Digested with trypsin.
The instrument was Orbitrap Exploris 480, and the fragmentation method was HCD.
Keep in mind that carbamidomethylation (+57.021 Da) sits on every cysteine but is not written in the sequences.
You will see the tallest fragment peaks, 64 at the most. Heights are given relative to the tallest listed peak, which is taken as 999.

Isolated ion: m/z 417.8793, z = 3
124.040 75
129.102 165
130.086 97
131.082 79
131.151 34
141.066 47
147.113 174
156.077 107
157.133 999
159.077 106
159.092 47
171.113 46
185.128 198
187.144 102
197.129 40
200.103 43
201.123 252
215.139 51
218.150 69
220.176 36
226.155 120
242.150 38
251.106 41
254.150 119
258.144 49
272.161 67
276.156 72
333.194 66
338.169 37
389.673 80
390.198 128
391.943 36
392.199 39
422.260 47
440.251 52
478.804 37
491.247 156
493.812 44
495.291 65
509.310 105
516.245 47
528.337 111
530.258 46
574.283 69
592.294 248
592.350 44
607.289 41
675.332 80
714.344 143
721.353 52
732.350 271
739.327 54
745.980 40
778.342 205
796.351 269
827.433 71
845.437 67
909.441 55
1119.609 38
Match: ALGTLGM[+15.9949]TTNEK
Reliability: near certain, 99%
Mods: oxidation on M7
Chemical formula: C51H90N14O20S
Calculated mass: 1250.6177 Da
Error: -1.3 ppm
Bonds covered: 10 of 11
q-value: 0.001
Residues whose order the peaks leave open: A1-L2
Annotation: 129.102 = y1-H2O; 130.086 = y1-NH3; 131.082 = internal GT-CO; 141.066 = internal GT-H2O; 147.113 = y1; 157.133 = a2; 159.077 = internal GT; 171.113 = internal LG; 185.128 = b2; 187.144 = internal TL-CO; 197.129 = internal TL-H2O; 215.139 = internal TL; 242.150 = b3; 254.150 = internal LGT-H2O; 258.144 = y2-H2O; 272.161 = internal LGT; 276.156 = y2; 389.673 = y7-H2O 2+; 390.198 = y3; 491.247 = y4; 495.291 = b6-H2O; 574.283 = y5-H2O; 592.294 = y5; 675.332 = y6-CH4SO; 732.350 = y7-CH4SO; 739.327 = y6; 778.342 = y7-H2O; 796.351 = y7; 845.437 = y8-CH4SO; 909.441 = y8